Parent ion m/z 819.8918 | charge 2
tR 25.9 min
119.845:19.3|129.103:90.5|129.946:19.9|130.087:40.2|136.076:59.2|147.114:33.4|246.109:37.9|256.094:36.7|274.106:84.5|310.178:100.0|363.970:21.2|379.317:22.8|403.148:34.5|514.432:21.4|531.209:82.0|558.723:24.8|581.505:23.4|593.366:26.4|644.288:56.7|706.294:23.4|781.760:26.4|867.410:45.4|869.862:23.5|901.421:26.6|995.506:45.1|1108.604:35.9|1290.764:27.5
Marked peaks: 129.103 is y1-18; 130.087 is y1-17; 136.076 is Imm-Y; 147.114 is y1; 246.109 is a2; 256.094 is b2-18; 274.106 is b2; 310.178 is y2; 403.148 is b3; 531.209 is b4; 644.288 is b5; 867.410 is y7; 901.421 is b7; 995.506 is y8; 1108.604 is y9
Peptide: (cam)-SEEQLKEEGIEYK [toss-up]
Measured neutral mass: 1637.769 Da

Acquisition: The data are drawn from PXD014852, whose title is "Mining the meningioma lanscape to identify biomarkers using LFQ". In terms of species, the sample is from Homo sapiens. Experimental condition: material: brain tumor tissue; clinical group: meningioma. Enzyme used for proteolysis: trypsin. Fragmentation was carried out by HCD, with Q Exactive as the instrument.